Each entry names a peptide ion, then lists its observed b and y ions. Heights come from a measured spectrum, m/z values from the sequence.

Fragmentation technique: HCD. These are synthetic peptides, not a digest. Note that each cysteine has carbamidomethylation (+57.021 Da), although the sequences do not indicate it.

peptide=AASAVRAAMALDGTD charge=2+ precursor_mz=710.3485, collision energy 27
[134.045,345] [y1]
[143.081,250] [b2]
[235.092,452] [y2]
[292.114,214] [y3]
[415.221,617] [b9^2+]
[450.740,436] [b10^2+]
[564.795,301] [b12^2+]
[643.830,788] [b14^2+]
[829.435,546] [b9]
[900.472,782] [b10]
[1013.556,1000] [b11]
[1128.583,446] [b12]
[1185.604,271] [b13]

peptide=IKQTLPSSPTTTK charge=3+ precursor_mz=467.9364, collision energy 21
[147.113,6] [y1]
[236.150,11] [b4^2+]
[242.186,21] [b2]
[248.160,5] [y2]
[274.158,126] [y5^2+]
[292.692,162] [b5^2+]
[317.674,42] [y6^2+]
[341.218,37] [b6^2+]
[349.208,8] [y3]
[370.245,12] [b3]
[384.734,26] [b7^2+]
[409.716,1000] [y8^2+]
[428.250,23] [b8^2+]
[450.256,25] [y4]
[466.258,20] [y9^2+]
[471.293,146] [b4]
[527.301,2] [b10^2+]
[547.309,211] [y5]
[580.812,6] [y11^2+]
[584.377,256] [b5]
[634.341,97] [y6]
[644.859,47] [y12^2+]
[721.373,126] [y7]
[768.461,19] [b7]
[818.425,380] [y8]
[855.493,24] [b8]

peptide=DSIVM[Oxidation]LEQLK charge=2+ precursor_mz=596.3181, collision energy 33
[147.113,227] [y1]
[203.066,278] [b2]
[260.197,190] [y2]
[316.150,416] [b3]
[388.255,197] [y3]
[389.212,60] [y6^2+]
[415.219,133] [b4]
[438.747,239] [y7^2+]
[495.289,42] [y8^2+]
[517.298,300] [y4]
[562.254,44] [b5]
[630.382,618] [y5]
[675.338,12] [b6]
[777.417,1000] [y6]
[804.381,12] [b7]
[876.486,891] [y7]
[932.439,11] [b8]
[989.570,81] [y8]

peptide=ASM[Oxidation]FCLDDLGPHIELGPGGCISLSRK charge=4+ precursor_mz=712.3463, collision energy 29
[147.113,357] [y1]
[159.076,155] [b2]
[295.685,124] [y5^2+]
[306.112,298] [b3]
[352.227,96] [y6^2+]
[390.246,162] [y3]
[432.242,100] [y7^2+]
[453.180,79] [b4]
[460.753,87] [y8^2+]
[503.330,154] [y4]
[537.790,395] [y10^2+]
[566.301,244] [y11^2+]
[574.310,80] [y16^3+]
[590.362,1000] [y5]
[622.843,110] [y12^2+]
[631.012,358] [y18^3+]
[669.354,158] [y19^3+]
[687.364,254] [y13^2+]
[703.446,363] [y6]
[707.697,334] [y20^3+]
[743.906,109] [y14^2+]
[745.391,409] [y21^3+]
[798.735,369] [y22^3+]
[812.435,167] [y15^2+]
[847.758,275] [y23^3+]
[860.962,199] [y16^2+]
[863.477,101] [y7]
[889.473,439] [y17^2+]
[920.498,172] [y8]
[946.015,225] [y18^2+]
[977.520,208] [y9]
[1003.528,227] [y19^2+]
[1061.042,455] [y20^2+]
[1074.572,131] [y10]
[1117.583,450] [y21^2+]
[1131.594,135] [y11]

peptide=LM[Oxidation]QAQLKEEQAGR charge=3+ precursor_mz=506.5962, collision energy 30
[175.119,52] [y1]
[232.140,71] [y2]
[261.127,333] [b2]
[303.178,128] [y3]
[389.185,74] [b3]
[409.212,172] [y7^2+]
[431.236,122] [y4]
[460.222,81] [b4]
[465.754,144] [y8^2+]
[479.755,35] [b8^2+]
[529.783,116] [y9^2+]
[560.279,326] [y5]
[565.302,605] [y10^2+]
[588.281,62] [b5]
[629.331,1000] [y11^2+]
[689.321,649] [y6]
[701.365,19] [b6]
[702.849,897] [y12^2+]
[817.416,310] [y7]
[930.500,190] [y8]
[1058.559,93] [y9]
[1129.596,57] [y10]

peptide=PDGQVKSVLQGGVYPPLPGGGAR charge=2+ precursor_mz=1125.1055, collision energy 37
[398.167,838] [b4]
[497.235,377] [b5]
[514.273,442] [y6]
[625.330,205] [b6]
[724.410,214] [y8]
[821.463,1000] [y9]
[984.526,243] [y10]
[1002.531,204] [b21^2+]
[1140.616,286] [y12]
[1197.637,764] [y13]
[1325.696,326] [y14]
[1438.780,586] [y15]
[1624.881,434] [y17]

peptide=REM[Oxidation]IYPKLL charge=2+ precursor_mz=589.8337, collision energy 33
[132.102,15] [y1]
[245.186,155] [y2]
[273.639,9] [b4^2+]
[286.151,6] [b2]
[355.171,61] [b5^2+]
[373.281,25] [y3]
[403.697,23] [b6^2+]
[433.186,41] [b3]
[467.744,25] [b7^2+]
[470.334,86] [y4]
[524.286,369] [b8^2+]
[546.270,276] [b4]
[633.397,10] [y5]
[709.334,1000] [b5]
[806.387,13] [b6]
[934.482,235] [b7]
[1047.566,11] [b8]

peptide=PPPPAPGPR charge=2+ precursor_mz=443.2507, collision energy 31
[175.119,10] [y1]
[195.113,172] [b2]
[213.627,26] [y4^2+]
[249.145,4] [y5^2+]
[272.172,3] [y2]
[292.166,3] [b3]
[297.672,153] [y6^2+]
[329.193,4] [y3]
[346.198,1000] [y7^2+]
[394.724,681] [y8^2+]
[426.246,173] [y4]
[460.255,10] [b5]
[497.283,62] [y5]
[594.336,611] [y6]
[614.330,7] [b7]
[691.389,947] [y7]
[788.441,238] [y8]

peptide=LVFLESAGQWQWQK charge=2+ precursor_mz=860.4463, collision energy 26
[147.113,469] [y1]
[213.160,614] [b2]
[275.171,338] [y2]
[360.228,806] [b3]
[461.251,468] [y3]
[473.312,172] [b4]
[589.309,393] [y4]
[754.370,363] [y12^2+]
[775.389,709] [y5]
[903.447,232] [y6]
[960.469,965] [y7]
[1031.506,517] [y8]
[1118.538,1000] [y9]
[1247.580,713] [y10]
[1360.664,246] [y11]
[1507.733,280] [y12]

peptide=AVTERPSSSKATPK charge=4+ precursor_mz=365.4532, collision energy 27
[147.113,114] [y1]
[171.113,140] [b2]
[244.166,220] [y2]
[416.250,80] [y4]
[430.233,1000] [y12^3+]
[463.256,143] [y13^3+]
[529.801,78] [y10^2+]
[544.345,48] [y5]
[594.323,108] [y11^2+]
[644.846,161] [y12^2+]

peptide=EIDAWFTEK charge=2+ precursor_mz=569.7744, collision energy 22
[147.113,81] [y1]
[243.134,253] [b2]
[276.155,84] [y2]
[355.679,37] [y5^2+]
[358.161,39] [b3]
[377.203,350] [y3]
[391.198,39] [y6^2+]
[429.198,36] [b4]
[448.711,154] [y7^2+]
[505.253,29] [y8^2+]
[524.271,1000] [y4]
[615.277,14] [b5]
[710.351,791] [y5]
[762.346,7] [b6]
[781.388,223] [y6]
[896.415,655] [y7]
[992.436,2] [b8]
[1009.499,10] [y8]

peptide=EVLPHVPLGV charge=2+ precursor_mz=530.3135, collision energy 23
[118.086,269] [y1]
[175.108,1000] [y2]
[229.118,405] [b2]
[288.192,42] [y3]
[338.195,13] [b6^2+]
[342.202,104] [b3]
[359.716,46] [y7^2+]
[385.245,236] [y4]
[416.258,123] [y8^2+]
[443.263,16] [b8^2+]
[471.774,48] [b9^2+]
[484.313,37] [y5]
[576.314,25] [b5]
[621.372,57] [y6]
[675.382,237] [b6]
[718.425,659] [y7]
[772.435,28] [b7]
[831.509,488] [y8]
[885.519,322] [b8]
[930.577,19] [y9]
[942.541,205] [b9]